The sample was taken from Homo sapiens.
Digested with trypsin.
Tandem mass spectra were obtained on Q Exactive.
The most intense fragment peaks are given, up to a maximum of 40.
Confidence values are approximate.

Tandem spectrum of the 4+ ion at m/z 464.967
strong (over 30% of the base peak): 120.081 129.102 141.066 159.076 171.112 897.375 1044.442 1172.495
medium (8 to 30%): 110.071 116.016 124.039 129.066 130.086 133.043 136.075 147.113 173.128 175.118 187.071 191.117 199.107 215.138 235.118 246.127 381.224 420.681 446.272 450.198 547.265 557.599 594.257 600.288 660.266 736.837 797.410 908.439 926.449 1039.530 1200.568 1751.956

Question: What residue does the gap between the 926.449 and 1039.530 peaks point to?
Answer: Gap 113.081: leucine or isoleucine (L/I), residue mass 113.084.

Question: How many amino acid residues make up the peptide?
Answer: The peptide is 15 residues long.

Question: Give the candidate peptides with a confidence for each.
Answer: GEPTC(cam)LC(cam)IEQC(cam)KPHK
Match probability: 99%

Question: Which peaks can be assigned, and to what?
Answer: immonium H 110.071 | y1-18 129.102 | y1-17 130.086 | immonium C(cam) 133.043 | y1 147.113 | a2 159.076 | b2 187.071 | y3^2 191.117 | y3 381.224 | y13^3 557.599 | y9^2 600.288 | y11^2 736.837 | y6 797.410 | y7-18 908.439 | y7 926.449 | y8 1039.530

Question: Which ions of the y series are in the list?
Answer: y1, y3, y6, y7, y8, y9, y11 and y13.

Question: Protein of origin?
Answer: Follistatin-related protein 1 (FSTL1, Q12841), residues 48 to 62.